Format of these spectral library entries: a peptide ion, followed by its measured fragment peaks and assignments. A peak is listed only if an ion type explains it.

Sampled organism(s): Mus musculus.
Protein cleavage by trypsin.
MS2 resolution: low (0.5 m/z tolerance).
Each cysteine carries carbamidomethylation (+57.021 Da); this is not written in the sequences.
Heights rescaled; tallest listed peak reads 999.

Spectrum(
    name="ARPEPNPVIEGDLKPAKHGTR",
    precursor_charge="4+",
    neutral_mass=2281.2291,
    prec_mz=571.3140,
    msms=[(325.2, 86, "b3"), (333.3, 231, "y3 or b6 2+"), (381.7, 115, "b7 2+"), (383.9, 122, "y7 2+"), (454.3, 203, "b4"), (470.3, 117, "y4"), (504.6, 139, "y9 2+"), (538.7, 420, "b15 3+"), (590.5, 214, "y11 2+"), (655.1, 410, "y12 2+"), (665.4, 999, "b6"), (666.4, 322, "b6 iso1"), (711.8, 783, "y13 2+"), (744.5, 370, "b7-H2O"), (766.5, 699, "y7"), (767.5, 322, "y7 iso1"), (809.6, 116, "y15 2+"), (861.5, 106, "b8")]
)
How sure: 0.99

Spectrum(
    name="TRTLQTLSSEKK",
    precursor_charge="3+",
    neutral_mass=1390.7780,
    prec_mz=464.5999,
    msms=[(129.1, 999, "y1-H2O"), (147.1, 206, "y1"), (240.1, 197, "b2-H2O"), (275.2, 175, "y2"), (342.2, 176, "b3-NH3 or b6-H2O 2+"), (359.2, 250, "b3"), (386.3, 136, "y3-H2O"), (431.1, 191, "y11 3+"), (472.3, 392, "b4"), (491.3, 157, "y4"), (578.4, 401, "y5"), (579.3, 150, "y5 iso1"), (600.4, 350, "b5"), (683.5, 194, "b6-H2O"), (701.4, 288, "b6")]
)
How sure: 0.99

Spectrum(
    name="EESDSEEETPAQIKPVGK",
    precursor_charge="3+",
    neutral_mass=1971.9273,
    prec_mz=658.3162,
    msms=[(186.1, 329, "y2-H2O"), (204.2, 357, "y2"), (231.1, 416, "a2"), (241.1, 593, "b2-H2O"), (259.1, 348, "b2"), (347.2, 288, "y10 3+"), (382.3, 242, "y4-H2O"), (383.2, 271, "y4-NH3"), (400.3, 717, "y4"), (469.5, 999, "y9 2+"), (520.0, 335, "y10 2+"), (528.4, 384, "y5"), (623.4, 242, "y6-H2O"), (641.4, 552, "y6"), (769.5, 263, "y7"), (840.6, 253, "y8"), (937.6, 845, "y9"), (938.6, 437, "y9 iso1")]
)
How sure: 0.99